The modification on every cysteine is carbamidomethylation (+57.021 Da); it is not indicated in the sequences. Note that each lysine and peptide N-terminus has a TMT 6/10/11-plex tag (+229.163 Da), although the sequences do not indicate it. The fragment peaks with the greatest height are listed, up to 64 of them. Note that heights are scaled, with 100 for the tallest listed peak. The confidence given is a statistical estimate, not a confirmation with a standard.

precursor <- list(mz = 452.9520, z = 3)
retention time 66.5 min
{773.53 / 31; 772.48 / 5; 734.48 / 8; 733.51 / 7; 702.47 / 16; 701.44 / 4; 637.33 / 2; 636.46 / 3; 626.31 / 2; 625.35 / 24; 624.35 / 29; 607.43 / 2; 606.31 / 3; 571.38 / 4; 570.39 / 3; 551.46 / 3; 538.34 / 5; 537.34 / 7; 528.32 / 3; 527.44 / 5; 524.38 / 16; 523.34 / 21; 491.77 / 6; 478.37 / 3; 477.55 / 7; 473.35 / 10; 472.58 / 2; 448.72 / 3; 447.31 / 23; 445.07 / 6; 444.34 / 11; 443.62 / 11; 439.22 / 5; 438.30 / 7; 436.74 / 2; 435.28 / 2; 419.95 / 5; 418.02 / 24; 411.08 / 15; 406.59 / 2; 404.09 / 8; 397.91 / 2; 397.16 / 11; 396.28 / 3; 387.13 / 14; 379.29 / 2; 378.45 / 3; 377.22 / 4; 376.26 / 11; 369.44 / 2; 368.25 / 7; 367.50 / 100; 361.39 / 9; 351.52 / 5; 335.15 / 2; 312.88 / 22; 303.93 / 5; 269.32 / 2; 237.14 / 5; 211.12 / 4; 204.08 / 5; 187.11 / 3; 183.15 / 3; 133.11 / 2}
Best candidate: AHVSPLFK (confidence 0.99)
Modifications: only the fixed ones
Matched intensity: 49%
Bond coverage: 6 of 7
Organism: Homo sapiens
Observed mass: 1355.834 Da
Fragment matches: 376.26 = y1+, 523.34 = y2+, 636.46 = y3+, 733.51 = y4+, 367.50 = y4++, 411.08 = y5++, 438.30 = b2+, 537.34 = b3+, 624.35 = b4+, 312.88 = b4++, 361.39 = b5++, 418.02 = b6++, 606.31 = b4-H2O+, 447.31 = p-H2O+++, 377.22 = y1+ 13C

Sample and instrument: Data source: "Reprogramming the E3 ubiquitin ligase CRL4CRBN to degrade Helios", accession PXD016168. Sample species: Homo sapiens. Experimental condition: run type: fraction series; strain: Jurkat; material: cells; health: T-cell acute lymphoblastic leukemia cell line; time: 4 hours; tmt channels: vehicle (DMSO) x3, ALV1 1 µM, ALV2 1 µM; fraction: 7. Proteins were cut into peptides with trypsin. The fragmentation method was CID, and the measurements were made on Orbitrap Fusion Lumos. Fragment masses are of low resolution, good to about 0.5 m/z.